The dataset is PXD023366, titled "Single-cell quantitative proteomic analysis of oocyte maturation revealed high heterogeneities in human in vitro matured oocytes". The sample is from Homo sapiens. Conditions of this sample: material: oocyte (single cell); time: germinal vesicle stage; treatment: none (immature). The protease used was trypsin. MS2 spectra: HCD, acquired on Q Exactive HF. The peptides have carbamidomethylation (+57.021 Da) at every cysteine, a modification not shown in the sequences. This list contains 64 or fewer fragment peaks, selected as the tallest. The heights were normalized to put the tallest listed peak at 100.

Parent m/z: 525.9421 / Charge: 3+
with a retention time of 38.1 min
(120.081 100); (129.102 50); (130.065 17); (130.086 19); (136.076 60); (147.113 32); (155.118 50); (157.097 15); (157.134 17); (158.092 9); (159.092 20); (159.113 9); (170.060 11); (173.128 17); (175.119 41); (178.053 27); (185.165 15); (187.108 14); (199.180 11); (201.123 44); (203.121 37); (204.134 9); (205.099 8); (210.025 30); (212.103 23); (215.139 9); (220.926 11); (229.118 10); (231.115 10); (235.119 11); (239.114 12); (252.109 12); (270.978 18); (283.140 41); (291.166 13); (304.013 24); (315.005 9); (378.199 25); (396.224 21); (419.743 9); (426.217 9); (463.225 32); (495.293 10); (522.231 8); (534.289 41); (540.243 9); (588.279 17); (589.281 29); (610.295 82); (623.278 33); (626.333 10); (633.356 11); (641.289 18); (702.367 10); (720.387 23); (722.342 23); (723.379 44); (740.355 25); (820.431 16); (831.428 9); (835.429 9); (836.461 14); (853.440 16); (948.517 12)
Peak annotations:
m/z 120.081: imm(F)
m/z 158.092: y1-NH3
m/z 175.119: y1
m/z 239.114: b2
m/z 463.225: y4
m/z 522.231: b5-H2O
m/z 540.243: b5
m/z 610.295: y5
m/z 623.278: b6-H2O
m/z 641.289: b6
m/z 722.342: b7-H2O
m/z 723.379: y6
m/z 740.355: b7
m/z 835.429: b8-H2O
m/z 836.461: y7
m/z 853.440: b8
m/z 948.517: b9-H2O
Matches:
1) THDSVTVLLFNSSR: confident, 99%
PTMs: none
Calculated monoisotopic mass: 1574.8053 Da
Precursor error: -0.5 ppm
Cleavages seen: 8 of 13
From protein: Uridine diphosphate glucose pyrophosphatase NUDT14 (NUDT14, O95848)
Measured neutral mass: 1574.804 Da